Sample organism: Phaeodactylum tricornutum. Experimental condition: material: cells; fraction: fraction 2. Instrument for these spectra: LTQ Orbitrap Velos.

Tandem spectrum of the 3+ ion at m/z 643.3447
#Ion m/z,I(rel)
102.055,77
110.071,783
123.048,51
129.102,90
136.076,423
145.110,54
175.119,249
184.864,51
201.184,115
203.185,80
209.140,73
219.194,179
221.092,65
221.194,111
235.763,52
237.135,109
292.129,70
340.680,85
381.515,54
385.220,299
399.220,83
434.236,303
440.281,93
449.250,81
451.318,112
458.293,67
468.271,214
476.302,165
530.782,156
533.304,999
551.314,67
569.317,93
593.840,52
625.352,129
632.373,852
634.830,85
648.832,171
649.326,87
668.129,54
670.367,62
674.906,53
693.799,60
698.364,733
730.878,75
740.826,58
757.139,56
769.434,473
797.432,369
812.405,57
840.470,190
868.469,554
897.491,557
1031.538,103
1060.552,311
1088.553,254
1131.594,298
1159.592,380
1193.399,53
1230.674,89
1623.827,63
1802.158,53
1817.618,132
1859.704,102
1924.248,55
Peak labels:
175.119: y1 +R
434.236: y4 +STA
533.304: y5 +V
632.373: y6 +V
769.434: y7 +H
385.220: y7++
840.470: y8 +A
897.491: y9 +G
449.250: y9++
1060.552: y10 +Y
530.782: y10++
1131.594: y11 +A
1230.674: y12 +V
730.878: y14++ +TE
468.271: b1 +(+304.21)-Y
569.317: b2 +T
698.364: b3 +E
797.432: b4 +V
868.469: b5 +A
1031.538: b6 +Y
1088.553: b7 +G
1159.592: b8 +A
648.832: b9++ +H
551.314: b2-H2O
440.281: a1
670.367: a3
209.140: internal HV-CO
221.092: internal YG
237.135: internal HV
292.129: internal AYG
102.055: imm(E)
110.071: imm(H)
136.076: imm(Y)
649.326: b9++ isotope
Match: (+304.21)-YTEVAYGAHVVSTAR
Assignment confidence: almost certain, 99%
Could also be: none
Mods: an iTRAQ 8-plex tag on the N-terminus
Chemical formula: C79[13C]7H134N23[15N]O26
Monoisotopic mass: 1927.0106 Da
Precursor mass error: +0.9 ppm
Matched intensity: 80%
Stretches of unproven order: S12-A14